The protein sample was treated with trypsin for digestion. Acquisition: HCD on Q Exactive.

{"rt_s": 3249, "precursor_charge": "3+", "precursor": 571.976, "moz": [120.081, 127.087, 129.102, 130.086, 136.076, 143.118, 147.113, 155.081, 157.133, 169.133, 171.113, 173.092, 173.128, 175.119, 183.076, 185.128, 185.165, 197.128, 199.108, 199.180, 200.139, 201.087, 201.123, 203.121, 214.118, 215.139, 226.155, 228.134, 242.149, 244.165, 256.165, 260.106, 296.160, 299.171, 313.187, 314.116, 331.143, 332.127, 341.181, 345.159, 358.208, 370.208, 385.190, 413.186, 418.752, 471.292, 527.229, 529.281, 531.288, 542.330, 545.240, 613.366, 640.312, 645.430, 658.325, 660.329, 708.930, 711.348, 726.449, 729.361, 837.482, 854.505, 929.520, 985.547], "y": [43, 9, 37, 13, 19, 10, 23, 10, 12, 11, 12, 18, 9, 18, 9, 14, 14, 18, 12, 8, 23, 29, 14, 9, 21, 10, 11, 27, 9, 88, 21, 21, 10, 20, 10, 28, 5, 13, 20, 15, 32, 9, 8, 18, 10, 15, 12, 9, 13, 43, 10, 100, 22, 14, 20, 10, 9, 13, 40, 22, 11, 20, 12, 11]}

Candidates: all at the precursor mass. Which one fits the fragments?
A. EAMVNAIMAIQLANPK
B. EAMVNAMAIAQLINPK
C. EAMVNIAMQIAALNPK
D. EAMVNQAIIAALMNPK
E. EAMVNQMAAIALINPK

Option C.

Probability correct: 0.99
Annotated peaks: 613.366 y6, 244.165 y2, 542.330 y5, 726.449 y7, 129.102 y1-H2O, 358.208 y3, 201.087 b2, 314.116 b3-H2O, 228.134 internal NI, 200.139 internal NI-CO, 147.113 y1, 640.312 b6-H2O, 729.361 b7, 256.165 internal IAA, 260.106 internal MQ, 214.118 internal VN, 854.505 y8, 658.325 b6, 341.181 y3-NH3, 299.171 internal NIA, 173.092 a2, 413.186 b4-H2O, 345.159 internal MVN, 471.292 y4, 185.128 internal IA, 711.348 b7-H2O, 332.127 b3, 130.086 y1-NH3, 157.133 internal IA-CO, 527.229 b5-H2O, 837.482 y8-NH3, 985.547 y9, 226.155 y2-H2O, 545.240 b5, 313.187 internal QIA, 242.149 internal QI, 370.208 internal AALN, 183.076 b2-H2O, 331.143 internal AMQ